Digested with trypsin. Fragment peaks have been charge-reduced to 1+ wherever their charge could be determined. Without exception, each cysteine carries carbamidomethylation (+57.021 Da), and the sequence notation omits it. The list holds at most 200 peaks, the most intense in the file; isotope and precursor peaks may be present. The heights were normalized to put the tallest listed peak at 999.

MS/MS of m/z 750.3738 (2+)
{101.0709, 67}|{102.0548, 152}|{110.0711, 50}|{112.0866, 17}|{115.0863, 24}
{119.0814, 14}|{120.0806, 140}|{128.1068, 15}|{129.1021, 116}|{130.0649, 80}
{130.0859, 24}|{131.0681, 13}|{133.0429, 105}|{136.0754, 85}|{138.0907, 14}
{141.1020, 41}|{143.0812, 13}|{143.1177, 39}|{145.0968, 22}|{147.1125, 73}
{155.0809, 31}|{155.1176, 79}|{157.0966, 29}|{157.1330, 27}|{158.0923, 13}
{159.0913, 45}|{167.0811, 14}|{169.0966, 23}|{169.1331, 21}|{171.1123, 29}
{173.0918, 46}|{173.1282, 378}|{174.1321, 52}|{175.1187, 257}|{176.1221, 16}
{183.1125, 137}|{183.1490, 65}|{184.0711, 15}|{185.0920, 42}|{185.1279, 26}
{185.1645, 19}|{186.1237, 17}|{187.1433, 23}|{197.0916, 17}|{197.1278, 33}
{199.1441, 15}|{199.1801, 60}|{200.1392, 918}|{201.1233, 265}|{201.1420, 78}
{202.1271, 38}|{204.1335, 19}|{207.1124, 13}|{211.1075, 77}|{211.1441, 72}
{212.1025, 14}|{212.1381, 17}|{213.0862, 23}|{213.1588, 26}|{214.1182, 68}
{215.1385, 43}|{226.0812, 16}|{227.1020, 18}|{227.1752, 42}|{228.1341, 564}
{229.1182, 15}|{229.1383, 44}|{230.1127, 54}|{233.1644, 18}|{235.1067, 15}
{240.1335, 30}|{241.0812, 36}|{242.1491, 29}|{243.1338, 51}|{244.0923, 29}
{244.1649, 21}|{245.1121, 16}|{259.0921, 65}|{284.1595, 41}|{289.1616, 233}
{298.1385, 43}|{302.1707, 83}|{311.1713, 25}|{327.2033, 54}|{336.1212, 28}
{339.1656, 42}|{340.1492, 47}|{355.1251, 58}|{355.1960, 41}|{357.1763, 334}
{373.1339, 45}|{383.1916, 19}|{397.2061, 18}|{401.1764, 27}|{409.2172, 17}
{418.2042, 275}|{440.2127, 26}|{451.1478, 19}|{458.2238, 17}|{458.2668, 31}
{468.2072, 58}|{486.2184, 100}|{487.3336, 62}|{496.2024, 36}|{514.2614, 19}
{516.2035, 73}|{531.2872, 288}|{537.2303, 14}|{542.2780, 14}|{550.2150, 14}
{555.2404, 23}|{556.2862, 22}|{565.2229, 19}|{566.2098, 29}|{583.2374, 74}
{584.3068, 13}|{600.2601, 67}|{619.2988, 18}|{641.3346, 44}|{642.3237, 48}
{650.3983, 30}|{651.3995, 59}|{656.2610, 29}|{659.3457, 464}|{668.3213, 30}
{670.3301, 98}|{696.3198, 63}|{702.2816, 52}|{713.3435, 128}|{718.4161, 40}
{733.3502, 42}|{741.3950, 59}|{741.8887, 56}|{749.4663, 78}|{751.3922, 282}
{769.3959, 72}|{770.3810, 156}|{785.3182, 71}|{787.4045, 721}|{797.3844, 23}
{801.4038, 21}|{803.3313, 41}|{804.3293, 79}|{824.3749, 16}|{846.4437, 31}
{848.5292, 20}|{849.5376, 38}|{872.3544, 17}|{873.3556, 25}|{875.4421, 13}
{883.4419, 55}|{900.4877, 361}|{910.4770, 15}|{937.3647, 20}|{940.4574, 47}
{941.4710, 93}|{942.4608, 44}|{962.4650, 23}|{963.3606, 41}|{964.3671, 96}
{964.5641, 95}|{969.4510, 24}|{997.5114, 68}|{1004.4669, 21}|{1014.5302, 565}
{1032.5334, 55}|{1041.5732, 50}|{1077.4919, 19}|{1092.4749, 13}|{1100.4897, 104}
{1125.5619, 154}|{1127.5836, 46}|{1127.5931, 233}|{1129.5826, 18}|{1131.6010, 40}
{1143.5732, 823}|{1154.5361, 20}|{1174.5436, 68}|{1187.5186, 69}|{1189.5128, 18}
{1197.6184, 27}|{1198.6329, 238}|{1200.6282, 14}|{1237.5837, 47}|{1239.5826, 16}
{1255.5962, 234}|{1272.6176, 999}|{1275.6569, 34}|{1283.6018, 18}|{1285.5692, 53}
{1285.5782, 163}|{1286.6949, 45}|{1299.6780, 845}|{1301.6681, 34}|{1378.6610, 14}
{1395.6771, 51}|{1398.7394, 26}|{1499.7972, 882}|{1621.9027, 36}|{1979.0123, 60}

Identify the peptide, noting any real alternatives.
NLEENLQQLENR [99%]

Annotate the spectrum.
101.0709 (immonium Q), 102.0548 (immonium E), 112.0866 (immonium R-NH3), 158.0923 (y(1)-NH3), 175.1187 (y(1)), 176.1221 (y(1) iso1), 200.1392 (a(2)), 201.1420 (a(2) iso1), 211.1075 (b(2)-NH3), 215.1385 (int(LE-CO)), 226.0812 (int(EN-H2O)), 228.1341 (b(2)), 229.1383 (b(2) iso1), 241.0812 (int(EE-H2O)), 242.1491 (int(LQ)), 243.1338 (int(LE)), 244.0923 (int(EN)), 259.0921 (int(EE)), 289.1616 (y(2)), 339.1656 (b(3)-H2O), 340.1492 (b(3)-NH3), 355.1251 (int(EEN-H2O)), 357.1763 (b(3)), 373.1339 (int(EEN)), 401.1764 (y(3)-NH3), 418.2042 (y(3)), 458.2238 (a(4)), 468.2072 (b(4)-H2O), 486.2184 (b(4)), 514.2614 (y(4)-NH3), 531.2872 (y(4)), 583.2374 (b(5)-NH3), 600.2601 (b(5)), 641.3346 (y(5)-H2O), 642.3237 (y(5)-NH3), 659.3457 (y(5)), 696.3198 (b(6)-NH3), 713.3435 (b(6)), 769.3959 (y(6)-H2O), 770.3810 (y(6)-NH3), 787.4045 (y(6)), 824.3749 (b(7)-NH3), 900.4877 (y(7)), 997.5114 (y(8)-NH3), 1014.5302 (y(8)), 1125.5619 (y(9)-H2O), 1143.5732 (y(9)), 1255.5962 (y(10)-NH3), 1272.6176 (y(10))

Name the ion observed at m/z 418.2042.
The signal at m/z 418.2042 corresponds to y(3), namely the last 3 residues (ENR), charge 1+.

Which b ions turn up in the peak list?
b2, b3, b4, b5 and b6.

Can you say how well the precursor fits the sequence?
Since the calculated m/z is 750.3761, the error works out to -3.0 ppm.

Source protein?
Structural maintenance of chromosomes protein (LOC104217828, A0A1U7VNC6, Nicotiana sylvestris), residues 414 to 425 (other genes whose proteins hold it: 1).